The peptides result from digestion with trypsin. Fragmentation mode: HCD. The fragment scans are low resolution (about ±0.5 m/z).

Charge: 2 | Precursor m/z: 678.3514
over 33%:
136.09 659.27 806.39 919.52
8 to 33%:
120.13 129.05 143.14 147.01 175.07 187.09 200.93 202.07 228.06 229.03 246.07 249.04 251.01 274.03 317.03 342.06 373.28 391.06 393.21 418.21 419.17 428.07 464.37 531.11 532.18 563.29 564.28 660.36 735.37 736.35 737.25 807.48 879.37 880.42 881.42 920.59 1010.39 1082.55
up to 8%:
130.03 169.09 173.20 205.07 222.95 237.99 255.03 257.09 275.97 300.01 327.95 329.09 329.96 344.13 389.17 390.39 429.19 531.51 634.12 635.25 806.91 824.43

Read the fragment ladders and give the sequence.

In neutral form, the 2+ precursor at m/z 678.3514 has a mass of 1354.688 Da.

y series, read from the C-terminus, starting from water plus a proton (19.018):
y1 175.07: +156.05 = R
y3 317.03: +141.96 = possibly A + A
y4 418.21: +101.18 = T
y6 659.27: +241.06 = a gap consistent with K/Q + L/I
y7 806.39: +147.12 = F
y8 919.52: +113.13 = L/I
y9 1082.55: +163.03 = Y
Last y ion to MH+: 273.15 = a gap consistent with C(+57.02) + L/I, or S + W

b-ion ladder, read starting at the N-terminus, from a single proton (1.007):
b? 187.09: +186.08 = a gap consistent with W, or A + D, or E + G, or S + V
b? 274.03: +86.94 = S

That gives [gap 186.08]SYLF[gap 241.06]T[gap 141.96]R; these steps do not settle the rest. I and L are not distinguished.

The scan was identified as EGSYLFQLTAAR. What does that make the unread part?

EG weighs 186.064, for the gap of 186.08.
QL weighs 241.143, for the gap of 241.06.
AA weighs 142.074, for the gap of 141.96.
Its calculated mass is 1354.688 Da, and the precursor gives 1354.688.

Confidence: 99%
Peak labels: 120.13 imm F, 136.09 imm Y, 169.09 b2-H2O, 175.07 y1, 187.09 b2, 228.06 y2-H2O, 229.03 y2-NH3, 246.07 y2 or a3, 274.03 b3, 300.01 y3-NH3, 317.03 y3, 418.21 y4, 659.27 y6, 660.36 y6 M+1, 806.39 y7, 919.52 y8, 920.59 y8 M+1, 1082.55 y9